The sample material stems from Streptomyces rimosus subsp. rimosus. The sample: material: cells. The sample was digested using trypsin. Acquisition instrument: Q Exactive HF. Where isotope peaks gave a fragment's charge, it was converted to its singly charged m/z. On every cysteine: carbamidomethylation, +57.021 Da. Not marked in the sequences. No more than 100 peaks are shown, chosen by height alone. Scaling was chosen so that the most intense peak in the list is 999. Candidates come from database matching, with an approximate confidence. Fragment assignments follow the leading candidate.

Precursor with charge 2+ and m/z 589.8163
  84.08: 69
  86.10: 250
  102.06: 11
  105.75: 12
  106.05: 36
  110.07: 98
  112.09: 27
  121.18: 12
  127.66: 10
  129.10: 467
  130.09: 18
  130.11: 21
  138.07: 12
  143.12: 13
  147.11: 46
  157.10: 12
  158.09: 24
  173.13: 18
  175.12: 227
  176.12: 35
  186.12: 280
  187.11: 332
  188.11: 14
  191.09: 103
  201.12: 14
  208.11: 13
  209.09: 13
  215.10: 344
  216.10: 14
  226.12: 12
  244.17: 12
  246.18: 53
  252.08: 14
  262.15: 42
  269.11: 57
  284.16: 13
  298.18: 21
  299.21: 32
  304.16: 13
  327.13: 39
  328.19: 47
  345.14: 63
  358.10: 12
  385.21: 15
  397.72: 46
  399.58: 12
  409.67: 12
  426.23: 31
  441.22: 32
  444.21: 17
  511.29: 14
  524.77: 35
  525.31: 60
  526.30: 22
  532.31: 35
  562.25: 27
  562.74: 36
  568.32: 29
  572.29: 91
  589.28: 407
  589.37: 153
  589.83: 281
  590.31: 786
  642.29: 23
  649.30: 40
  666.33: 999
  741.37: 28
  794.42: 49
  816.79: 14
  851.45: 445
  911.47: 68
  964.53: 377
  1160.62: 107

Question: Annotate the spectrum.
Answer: {"84.08": "immonium K-NH3", "86.10": "immonium L/I", "102.06": "immonium E", "110.07": "immonium H", "112.09": "immonium R-NH3", "158.09": "y1-NH3", "175.12": "y1", "176.12": "y1 isotope", "186.12": "int(GK)", "187.11": "a2", "188.11": "a2 isotope", "215.10": "b2", "216.10": "b2 isotope", "226.12": "int(PQ)", "299.21": "int(LGK)", "304.16": "y2", "328.19": "b3", "385.21": "b4", "397.72": "y6 2+", "426.23": "y7 2+", "441.22": "y3", "532.31": "y9 2+", "649.30": "y5-NH3", "666.33": "y5", "794.42": "y6", "851.45": "y7", "964.53": "y8"}

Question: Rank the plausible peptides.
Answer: DVLGKPQHER
Assignment confidence: confident, 99%

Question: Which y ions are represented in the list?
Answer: y1, y2, y3, y5, y6, y7, y8 and y9.

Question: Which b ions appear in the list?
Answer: b2, b3 and b4.

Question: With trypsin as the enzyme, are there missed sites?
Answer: No missed sites.

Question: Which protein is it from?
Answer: Glutamine transport ATP-binding protein GlnQ (glnQ5, A0ABY3YZP6), residues 239 to 248.